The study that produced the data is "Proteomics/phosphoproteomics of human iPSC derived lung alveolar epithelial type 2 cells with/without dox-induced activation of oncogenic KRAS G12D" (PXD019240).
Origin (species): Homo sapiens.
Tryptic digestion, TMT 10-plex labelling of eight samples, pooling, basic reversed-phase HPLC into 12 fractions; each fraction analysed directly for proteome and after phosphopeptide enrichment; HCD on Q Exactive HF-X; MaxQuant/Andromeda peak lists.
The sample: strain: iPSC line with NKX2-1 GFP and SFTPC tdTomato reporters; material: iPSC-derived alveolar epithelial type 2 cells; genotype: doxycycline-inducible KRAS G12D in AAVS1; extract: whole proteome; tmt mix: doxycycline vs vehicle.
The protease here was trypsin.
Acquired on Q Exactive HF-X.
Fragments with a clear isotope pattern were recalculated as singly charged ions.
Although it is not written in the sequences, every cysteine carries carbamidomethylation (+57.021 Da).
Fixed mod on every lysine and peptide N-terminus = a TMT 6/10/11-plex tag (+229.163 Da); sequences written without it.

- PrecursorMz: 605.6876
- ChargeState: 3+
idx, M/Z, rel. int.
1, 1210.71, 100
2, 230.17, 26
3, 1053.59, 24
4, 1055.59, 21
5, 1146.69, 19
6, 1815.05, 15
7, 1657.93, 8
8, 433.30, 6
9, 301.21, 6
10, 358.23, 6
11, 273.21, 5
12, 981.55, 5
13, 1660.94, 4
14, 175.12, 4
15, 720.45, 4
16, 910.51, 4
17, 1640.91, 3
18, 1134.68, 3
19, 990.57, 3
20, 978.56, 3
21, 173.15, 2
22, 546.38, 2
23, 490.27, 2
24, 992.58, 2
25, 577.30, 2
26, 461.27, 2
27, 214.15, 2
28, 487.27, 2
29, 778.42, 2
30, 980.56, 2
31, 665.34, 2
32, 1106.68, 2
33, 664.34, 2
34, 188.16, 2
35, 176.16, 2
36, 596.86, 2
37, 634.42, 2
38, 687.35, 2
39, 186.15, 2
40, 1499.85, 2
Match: QEAEQLKNQIR, 0.90
Modifications: only the fixed ones | Elemental formula: C72[13C]8H137N21[15N]2O24 | Calculated mass: 1814.0416 Da | Matched intensity: 18% | Backbone bonds with an ion: 4 of 10 | From protein: Guanine nucleotide-binding protein G(I)/G(S)/G(T) subunit beta-1 (GNB1, P62873) | Taxon: Homo sapiens | Measured neutral mass: 1814.041 Da | Order not fixed by the main ion series: A3-E4, Q5-I10
Assigned peaks: 175.12 [y_1]; 230.17 [cleaved tag]; 358.23 [b_1]; 487.27 [b_2]; 687.35 [b_4]; 1815.05 [precursor]